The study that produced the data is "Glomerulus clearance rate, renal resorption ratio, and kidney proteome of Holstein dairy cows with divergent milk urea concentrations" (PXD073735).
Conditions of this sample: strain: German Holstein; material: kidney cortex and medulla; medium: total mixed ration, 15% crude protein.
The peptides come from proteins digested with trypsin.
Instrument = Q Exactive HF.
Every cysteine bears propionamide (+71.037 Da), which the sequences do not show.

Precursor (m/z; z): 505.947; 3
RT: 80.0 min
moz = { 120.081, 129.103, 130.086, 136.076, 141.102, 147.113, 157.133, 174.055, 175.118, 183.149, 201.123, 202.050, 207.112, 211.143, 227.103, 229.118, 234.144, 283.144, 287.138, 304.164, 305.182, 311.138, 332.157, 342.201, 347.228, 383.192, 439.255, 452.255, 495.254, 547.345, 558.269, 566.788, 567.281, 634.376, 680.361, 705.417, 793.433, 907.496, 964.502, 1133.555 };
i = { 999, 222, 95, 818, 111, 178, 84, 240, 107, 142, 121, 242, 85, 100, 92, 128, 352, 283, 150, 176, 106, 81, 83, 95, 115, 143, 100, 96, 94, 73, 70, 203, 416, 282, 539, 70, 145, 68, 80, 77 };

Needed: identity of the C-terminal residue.
K = lysine.

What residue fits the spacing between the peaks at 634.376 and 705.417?
Delta = 71.041; match: alanine (A) (residue mass 71.037).

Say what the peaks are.
147.11: y(1) +K, 234.14: y(2) +S, 347.23: y(3) +L, 547.35: y(5) +SL, 634.38: y(6) +S, 705.42: y(7) +A, 964.50: y(10) +GDS, 229.12: b(2) +LD, 342.20: b(3) +L, 439.26: b(4) +P, 129.10: y(1)-H2O, 130.09: y(1)-NH3, 201.12: a(2), 383.19: internal-PIGD

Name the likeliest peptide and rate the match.
LDLPIGDSASSLLSK
How sure: 0.99

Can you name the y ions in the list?
y1, y2, y3, y5, y6, y7 and y10.

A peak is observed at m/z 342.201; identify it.
The annotation at m/z 342.201 is b(3), which stands for the first 3 residues (LDL), charge 1+.